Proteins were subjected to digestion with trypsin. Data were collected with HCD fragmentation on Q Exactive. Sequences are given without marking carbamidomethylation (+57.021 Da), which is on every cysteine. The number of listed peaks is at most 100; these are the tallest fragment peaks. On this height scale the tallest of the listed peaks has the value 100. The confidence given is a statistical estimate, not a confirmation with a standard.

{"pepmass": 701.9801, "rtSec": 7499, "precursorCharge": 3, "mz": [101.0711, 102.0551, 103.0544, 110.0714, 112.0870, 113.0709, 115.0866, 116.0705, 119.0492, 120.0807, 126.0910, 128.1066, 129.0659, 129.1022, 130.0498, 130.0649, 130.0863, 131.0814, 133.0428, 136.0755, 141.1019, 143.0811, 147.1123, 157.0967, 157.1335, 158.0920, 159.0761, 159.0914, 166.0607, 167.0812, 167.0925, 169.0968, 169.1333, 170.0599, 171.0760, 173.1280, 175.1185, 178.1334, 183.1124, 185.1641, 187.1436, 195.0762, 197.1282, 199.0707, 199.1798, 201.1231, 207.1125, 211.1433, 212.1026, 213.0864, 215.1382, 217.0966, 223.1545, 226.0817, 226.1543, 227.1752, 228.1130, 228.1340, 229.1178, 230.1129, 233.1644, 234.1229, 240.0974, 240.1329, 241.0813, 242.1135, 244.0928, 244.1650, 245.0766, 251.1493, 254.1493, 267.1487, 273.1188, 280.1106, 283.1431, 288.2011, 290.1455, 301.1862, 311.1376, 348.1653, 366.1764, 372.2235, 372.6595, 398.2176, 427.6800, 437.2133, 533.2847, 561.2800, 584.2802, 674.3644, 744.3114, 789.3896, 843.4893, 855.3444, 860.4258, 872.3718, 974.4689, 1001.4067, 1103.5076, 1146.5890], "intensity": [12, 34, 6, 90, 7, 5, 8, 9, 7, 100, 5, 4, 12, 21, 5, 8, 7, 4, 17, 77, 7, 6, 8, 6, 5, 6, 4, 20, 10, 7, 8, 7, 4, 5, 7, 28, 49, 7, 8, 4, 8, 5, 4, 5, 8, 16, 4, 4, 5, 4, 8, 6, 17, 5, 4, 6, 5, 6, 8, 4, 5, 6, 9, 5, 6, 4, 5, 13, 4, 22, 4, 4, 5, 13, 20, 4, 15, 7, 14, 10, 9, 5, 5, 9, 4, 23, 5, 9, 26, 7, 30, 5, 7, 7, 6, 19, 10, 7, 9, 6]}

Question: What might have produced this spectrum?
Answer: YFIHIDANEEQCFFDR, probability 0.99

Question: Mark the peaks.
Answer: 101.0711 imm Q; 102.0551 imm E; 110.0714 imm H; 112.0870 imm R-NH3; 120.0807 imm F; 133.0428 imm C(cam); 136.0755 imm Y; 158.0920 y1-NH3; 175.1185 y1; 201.1231 int ID-CO; 223.1545 int IH-CO; 226.0817 int NE-H2O; 229.1178 int ID; 244.0928 int NE; 251.1493 int IH; 273.1188 y2-NH3; 283.1431 a2; 290.1455 y2; 311.1376 b2; 366.1764 int HID; 372.6595 y5++; 398.2176 int FIH; 427.6800 y6-H2O++; 437.2133 y3; 533.2847 a4; 561.2800 b4; 584.2802 y4; 674.3644 b5; 744.3114 y5; 789.3896 b6; 855.3444 y6-NH3; 860.4258 b7; 872.3718 y6; 974.4689 b8; 1001.4067 y7; 1103.5076 b9

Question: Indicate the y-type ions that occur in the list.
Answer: y1, y2, y3, y4, y5, y6 and y7.

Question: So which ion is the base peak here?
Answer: m/z 120.0807 represents imm F, namely the immonium ion of phenylalanine.